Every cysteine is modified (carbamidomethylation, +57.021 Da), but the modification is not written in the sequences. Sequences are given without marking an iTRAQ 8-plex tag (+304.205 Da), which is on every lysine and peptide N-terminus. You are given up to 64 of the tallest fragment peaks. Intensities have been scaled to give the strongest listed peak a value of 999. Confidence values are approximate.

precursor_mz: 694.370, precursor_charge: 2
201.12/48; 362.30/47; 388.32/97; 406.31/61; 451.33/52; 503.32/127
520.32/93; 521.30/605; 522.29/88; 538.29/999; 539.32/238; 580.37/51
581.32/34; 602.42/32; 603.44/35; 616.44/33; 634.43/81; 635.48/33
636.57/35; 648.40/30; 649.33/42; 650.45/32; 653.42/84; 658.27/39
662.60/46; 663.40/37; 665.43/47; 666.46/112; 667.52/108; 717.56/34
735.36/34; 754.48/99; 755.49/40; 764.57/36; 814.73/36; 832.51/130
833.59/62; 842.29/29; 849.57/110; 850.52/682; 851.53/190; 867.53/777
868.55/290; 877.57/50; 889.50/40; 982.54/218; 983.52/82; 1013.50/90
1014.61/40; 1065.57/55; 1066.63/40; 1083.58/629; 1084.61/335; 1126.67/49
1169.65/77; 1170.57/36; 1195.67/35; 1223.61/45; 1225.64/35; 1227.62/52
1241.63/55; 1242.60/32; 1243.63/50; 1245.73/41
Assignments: 538.29 y4, 653.42 y5, 754.48 y6, 867.53 y7, 982.54 y8, 406.31 b1, 521.30 b2, 634.43 b3, 735.36 b4, 850.52 b5, 1013.50 b6, 1126.67 b7, 520.32 y4-H2O, 849.57 y7-H2O, 503.32 b2-H2O, 616.44 b3-H2O, 717.56 b4-H2O, 832.51 b5-H2O, 1195.67 b8-H2O, 522.29 b2 13C, 539.32 y4 13C, 755.49 y6 13C, 833.59 b5-H2O 13C, 851.53 b5 13C, 868.55 y7 13C, 983.52 y8 13C, 1014.61 b6 13C
Sequences that fit:
  TDLTDYLSR | 0.99
Modifications: only the fixed ones; Matched intensity: 67%; Bond coverage: 7 of 8; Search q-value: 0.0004; Protein match: Cytochrome b-c1 complex subunit 1, mitochondrial (Uqcrc1, Q68FY0); Position in protein: 214-222; Measured neutral mass: 1386.725 Da; Stretches of unproven order: S8-R9

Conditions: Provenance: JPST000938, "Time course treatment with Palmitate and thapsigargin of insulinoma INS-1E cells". organism=Rattus rattus. Experimental condition: material: INS-1E insulinoma cells; strain: INS-1E. Enzyme: trypsin. Instrument and fragmentation method: LTQ Orbitrap Velos, CID. Fragments were measured at unit resolution, so match them within 0.5 m/z.